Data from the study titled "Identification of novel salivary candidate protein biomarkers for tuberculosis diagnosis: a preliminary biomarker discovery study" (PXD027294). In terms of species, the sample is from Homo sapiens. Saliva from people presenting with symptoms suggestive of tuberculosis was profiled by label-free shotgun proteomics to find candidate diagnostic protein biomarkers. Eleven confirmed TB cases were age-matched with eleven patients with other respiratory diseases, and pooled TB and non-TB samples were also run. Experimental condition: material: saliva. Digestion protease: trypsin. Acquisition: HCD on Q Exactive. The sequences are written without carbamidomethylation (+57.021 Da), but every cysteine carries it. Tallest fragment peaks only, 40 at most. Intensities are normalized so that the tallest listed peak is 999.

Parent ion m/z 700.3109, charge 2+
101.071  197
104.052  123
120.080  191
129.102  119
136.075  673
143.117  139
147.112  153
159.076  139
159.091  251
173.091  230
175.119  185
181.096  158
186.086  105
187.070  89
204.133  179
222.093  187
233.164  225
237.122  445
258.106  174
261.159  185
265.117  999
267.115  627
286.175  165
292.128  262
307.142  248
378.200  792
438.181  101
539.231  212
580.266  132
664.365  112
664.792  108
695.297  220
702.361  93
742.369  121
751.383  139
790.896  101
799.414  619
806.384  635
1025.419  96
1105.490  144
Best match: MYGNQPGLTMCK 90%
Mods: only the fixed ones; Formula: C58H94N16O18S3; Error: -1.5 ppm; Protein: Ceruloplasmin (CP, P00450); Precursor neutral mass: 1398.607 Da
Fragment ions: 101.07 imm(Q), 104.05 imm(M), 129.10 y1-H2O, 136.08 imm(Y), 147.11 y1, 267.12 a2, 307.14 y2, 438.18 y3, 539.23 y4, 806.38 y7